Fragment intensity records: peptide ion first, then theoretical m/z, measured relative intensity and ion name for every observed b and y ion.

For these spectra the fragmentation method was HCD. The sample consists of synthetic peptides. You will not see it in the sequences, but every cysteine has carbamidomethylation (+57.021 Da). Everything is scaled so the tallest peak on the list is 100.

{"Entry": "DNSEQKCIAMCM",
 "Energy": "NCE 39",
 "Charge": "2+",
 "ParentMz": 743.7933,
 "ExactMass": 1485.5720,
 "peaks": [[150.058, 18, "y1"], [230.077, 28, "b2"], [310.089, 100, "y2"], [317.109, 10, "b3"], [351.656, 1, "b6^2"], [431.672, 3, "b7^2"], [441.129, 5, "y3"], [446.152, 8, "b4"], [574.210, 8, "b5"], [702.305, 5, "b6"], [862.336, 23, "b7"], [913.376, 2, "y7"], [975.420, 5, "b8"], [1046.457, 5, "b9"]]}

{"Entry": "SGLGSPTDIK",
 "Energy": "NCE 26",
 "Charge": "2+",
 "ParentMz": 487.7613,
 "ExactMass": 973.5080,
 "peaks": [[145.061, 8, "b2"], [147.113, 5, "y1"], [258.145, 16, "b3"], [260.197, 15, "y2"], [287.166, 3, "y5^2"], [315.166, 5, "b4"], [330.682, 2, "y6^2"], [375.224, 2, "y3"], [402.198, 4, "b5"], [415.735, 8, "y8^2"], [444.245, 1, "y9^2"], [476.271, 1, "y4"], [573.324, 34, "y5"], [600.299, 1, "b7"], [660.356, 19, "y6"], [715.326, 2, "b8"], [717.378, 100, "y7"], [828.410, 1, "b9"], [830.462, 9, "y8"], [887.483, 3, "y9"]]}

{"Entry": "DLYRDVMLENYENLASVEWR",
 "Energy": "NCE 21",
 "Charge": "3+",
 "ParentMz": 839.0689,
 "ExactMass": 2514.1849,
 "peaks": [[175.119, 7, "y1"], [361.198, 21, "y2"], [490.241, 41, "y3"], [568.276, 12, "b9^2"], [589.309, 22, "y4"], [625.298, 9, "b10^2"], [676.341, 85, "y5"], [706.829, 36, "b11^2"], [747.378, 100, "y6"], [771.351, 13, "b12^2"], [811.894, 39, "y13^2"], [828.372, 35, "b13^2"], [860.462, 23, "y7"], [877.414, 11, "y14^2"], [884.914, 69, "b14^2"], [893.419, 33, "b7"], [920.433, 19, "b15^2"], [974.505, 48, "y8"], [1006.503, 26, "b8"], [1103.548, 24, "y9"], [1135.545, 21, "b9"], [1249.588, 25, "b10"], [1541.694, 10, "b12"]]}

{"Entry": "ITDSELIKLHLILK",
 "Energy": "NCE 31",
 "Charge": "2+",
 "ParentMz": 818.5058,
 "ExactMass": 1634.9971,
 "peaks": [[147.113, 56, "y1"], [215.139, 54, "b2"], [260.197, 100, "y2"], [330.166, 47, "b3"], [373.281, 39, "y3"], [417.198, 19, "b4"], [486.365, 18, "y4"], [546.241, 72, "b5"], [575.827, 50, "b10^2"], [623.424, 36, "y5"], [632.369, 79, "b11^2"], [653.926, 45, "y11^2"], [659.325, 63, "b6"], [688.911, 38, "b12^2"], [711.440, 38, "y12^2"], [736.508, 58, "y6"], [745.453, 18, "b13^2"], [761.964, 48, "y13^2"], [772.409, 21, "b7"], [864.603, 85, "y7"], [900.504, 18, "b8"], [977.687, 68, "y8"], [1013.588, 20, "b9"], [1090.771, 30, "y9"], [1150.647, 15, "b10"], [1263.731, 33, "b11"], [1376.815, 26, "b12"], [1421.873, 17, "y12"]]}

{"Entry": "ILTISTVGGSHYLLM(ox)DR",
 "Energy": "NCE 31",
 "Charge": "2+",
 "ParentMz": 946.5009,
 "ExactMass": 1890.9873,
 "peaks": [[175.119, 23, "y1"], [227.175, 55, "b2"], [328.223, 69, "b3"], [632.311, 17, "y11^2"], [663.349, 21, "y5"], [726.351, 27, "y13^2"], [782.893, 17, "y14^2"], [826.413, 16, "y6"], [833.417, 24, "y15^2"], [963.472, 14, "y7"], [1050.504, 12, "y8"], [1107.525, 22, "y9"], [1164.547, 100, "y10"], [1263.615, 31, "y11"], [1364.663, 19, "y12"], [1451.695, 35, "y13"]]}

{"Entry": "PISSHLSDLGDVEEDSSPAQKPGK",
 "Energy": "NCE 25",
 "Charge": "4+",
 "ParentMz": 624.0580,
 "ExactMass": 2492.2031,
 "peaks": [[147.113, 6, "y1"], [204.134, 3, "y2"], [211.144, 21, "b2"], [261.637, 18, "b5^2"], [298.176, 3, "b3"], [301.187, 32, "y3"], [318.179, 24, "b6^2"], [361.695, 20, "b7^2"], [363.219, 79, "y7^2"], [385.208, 2, "b4"], [406.735, 22, "y8^2"], [419.209, 39, "b8^2"], [429.282, 9, "y4"], [450.251, 24, "y9^2"], [457.897, 3, "y13^3"], [475.751, 22, "b9^2"], [504.261, 10, "b10^2"], [507.764, 17, "y10^2"], [515.246, 2, "y15^3"], [522.267, 25, "b5"], [552.941, 4, "y16^3"], [557.341, 6, "y5"], [561.775, 82, "b11^2"], [572.286, 19, "y11^2"], [611.309, 38, "b12^2"], [635.351, 9, "b6"], [636.807, 25, "y12^2"], [657.988, 5, "y19^3"], [675.830, 44, "b13^2"], [686.341, 19, "y13^2"], [703.675, 6, "y20^3"], [725.430, 100, "y7"], [731.682, 4, "b21^3"], [740.352, 19, "b14^2"], [743.855, 14, "y14^2"], [761.696, 67, "y22^3"], [772.365, 39, "y15^2"], [797.865, 25, "b15^2"], [799.391, 23, "y23^3"], [812.462, 16, "y8"], [828.907, 19, "y16^2"], [837.410, 11, "b8"], [841.381, 7, "b16^2"], [884.897, 5, "b17^2"], [886.421, 21, "y17^2"], [899.495, 11, "y9"], [929.937, 31, "y18^2"], [950.494, 6, "b9"], [986.479, 5, "y19^2"], [1007.516, 3, "b10"], [1014.521, 8, "y10"], [1122.543, 14, "b11"], [1143.564, 4, "y11"], [1221.611, 5, "b12"]]}

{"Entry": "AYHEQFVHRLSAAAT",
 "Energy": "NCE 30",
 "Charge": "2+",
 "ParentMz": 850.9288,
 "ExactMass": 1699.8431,
 "peaks": [[120.066, 3, "y1"], [191.103, 3, "y2"], [235.108, 2, "b2"], [372.167, 100, "b3"], [420.209, 2, "y5"], [501.209, 59, "b4"], [533.293, 4, "y6"], [584.786, 27, "b9^2"], [629.268, 33, "b5"], [641.328, 22, "b10^2"], [665.349, 9, "y12^2"], [684.844, 39, "b11^2"], [689.394, 39, "y7"], [720.363, 52, "b12^2"], [733.879, 83, "y13^2"], [755.881, 95, "b13^2"], [776.336, 28, "b6"], [791.400, 77, "b14^2"], [815.410, 12, "y14^2"], [826.453, 66, "y8"], [875.405, 24, "b7"], [925.521, 37, "y9"], [1012.464, 14, "b8"], [1072.590, 40, "y10"], [1168.565, 6, "b9"], [1200.648, 46, "y11"], [1281.649, 4, "b10"], [1329.691, 49, "y12"], [1466.750, 5, "y13"]]}

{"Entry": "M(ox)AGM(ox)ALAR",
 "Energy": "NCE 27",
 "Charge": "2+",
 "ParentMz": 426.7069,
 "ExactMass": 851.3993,
 "peaks": [[175.119, 18, "y1"], [219.080, 47, "b2"], [246.156, 32, "y2"], [276.101, 13, "b3"], [289.160, 2, "y5^2"], [317.671, 8, "y6^2"], [353.189, 20, "y7^2"], [359.240, 43, "y3"], [423.137, 5, "b4"], [430.277, 55, "y4"], [494.174, 2, "b5"], [577.313, 27, "y5"], [607.258, 2, "b6"], [634.334, 100, "y6"], [705.371, 40, "y7"]]}

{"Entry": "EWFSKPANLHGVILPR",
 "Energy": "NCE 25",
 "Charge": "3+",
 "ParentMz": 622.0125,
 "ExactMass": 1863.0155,
 "peaks": [[316.129, 28, "b2"], [396.248, 29, "y7^2"], [463.198, 5, "b3"], [498.340, 8, "y4"], [550.230, 6, "b4"], [593.856, 100, "y11^2"], [605.804, 30, "b10^2"], [634.315, 10, "b11^2"], [654.430, 64, "y6"], [657.904, 9, "y12^2"], [701.420, 67, "y13^2"], [774.954, 86, "y14^2"], [791.489, 7, "y7"], [960.457, 7, "b8"], [1073.542, 8, "b9"]]}

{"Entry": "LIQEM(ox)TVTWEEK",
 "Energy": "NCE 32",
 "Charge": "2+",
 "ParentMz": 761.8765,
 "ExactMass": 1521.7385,
 "peaks": [[147.113, 17, "y1"], [227.175, 32, "b2"], [276.155, 36, "y2"], [355.234, 21, "b3"], [405.198, 25, "y3"], [484.277, 7, "b4"], [520.242, 2, "y8^2"], [591.277, 50, "y4"], [648.792, 3, "y10^2"], [692.325, 100, "y5"], [705.334, 2, "y11^2"], [732.360, 1, "b6"], [791.393, 30, "y6"], [892.441, 36, "y7"], [1039.476, 19, "y8"], [1168.519, 27, "y9"], [1296.578, 16, "y10"]]}

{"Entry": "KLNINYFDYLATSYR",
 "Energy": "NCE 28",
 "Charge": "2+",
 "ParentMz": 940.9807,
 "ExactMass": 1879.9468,
 "peaks": [[175.119, 17, "y1"], [242.186, 11, "b2"], [356.229, 14, "b3"], [425.214, 13, "y3"], [469.313, 23, "b4"], [526.262, 15, "y4"], [583.356, 10, "b5"], [597.299, 23, "y5"], [710.383, 13, "y6"], [746.420, 19, "b6"], [873.446, 45, "y7"], [876.933, 10, "y14^2"], [988.473, 31, "y8"], [1008.515, 22, "b8"], [1135.542, 96, "y9"], [1284.662, 9, "b10"], [1298.605, 62, "y10"], [1412.648, 100, "y11"], [1525.732, 27, "y12"], [1639.775, 56, "y13"], [1752.859, 17, "y14"]]}